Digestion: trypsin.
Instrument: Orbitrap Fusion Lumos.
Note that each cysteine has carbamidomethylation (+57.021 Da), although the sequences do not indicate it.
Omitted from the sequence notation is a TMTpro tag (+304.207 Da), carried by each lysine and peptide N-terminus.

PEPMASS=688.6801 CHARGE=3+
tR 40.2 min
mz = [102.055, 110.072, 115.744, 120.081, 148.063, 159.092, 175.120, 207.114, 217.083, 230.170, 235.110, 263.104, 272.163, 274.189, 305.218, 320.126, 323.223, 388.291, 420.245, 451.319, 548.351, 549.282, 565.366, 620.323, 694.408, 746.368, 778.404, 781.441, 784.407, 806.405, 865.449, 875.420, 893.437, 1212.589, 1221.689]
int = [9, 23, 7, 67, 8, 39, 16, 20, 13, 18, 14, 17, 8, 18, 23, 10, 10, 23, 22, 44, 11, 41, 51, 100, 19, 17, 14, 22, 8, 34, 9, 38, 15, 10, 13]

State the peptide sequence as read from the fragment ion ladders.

With a charge of 3+, the precursor at m/z 688.6801 amounts to 2063.018 Da as a neutral molecule.

The y-ion series, read from the C-terminus, with a start of 19.018 (water plus a proton):
y1 451.319: +432.301 = K(+304.21)
y2 565.366: +114.047 = N
y3 694.408: +129.042 = E
y4 781.441: +87.033 = S
Last y ion to whole peptide (MH+): 1282.58 = residues left unassigned

From a start of one proton (1.007), the b ions read from the N-terminal end:
b1 420.245: +419.238 = D with the terminal +304.21
b2 549.282: +129.037 = E
b3 620.323: +71.041 = A
b4 806.405: +186.082 = W
b5 893.437: +87.032 = S

Given the precursor mass, the b ion at 893.437 and the y ion at 781.441 break bonds that are 390.16 apart: residues left unassigned

So far the sequence reads DEAWS{390.16}SENK, with masses in place of the unread parts.

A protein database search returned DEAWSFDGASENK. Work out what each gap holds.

FDGA accounts for the 390.16 gap (calc. 390.154).
The peptide's calculated mass is 2063.009 Da.

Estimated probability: 99%
Peak identities: 451.319 -> y1, 565.366 -> y2, 694.408 -> y3, 781.441 -> y4, 420.245 -> b1, 549.282 -> b2, 620.323 -> b3, 806.405 -> b4, 893.437 -> b5, 875.420 -> b5-H2O, 778.404 -> a4, 207.114 -> internal-SF-CO, 217.083 -> internal-SE, 235.110 -> internal-SF, 263.104 -> internal-FD, 320.126 -> internal-FDG, 102.055 -> imm(E), 120.081 -> imm(F), 159.092 -> imm(W), 305.218 -> whole tag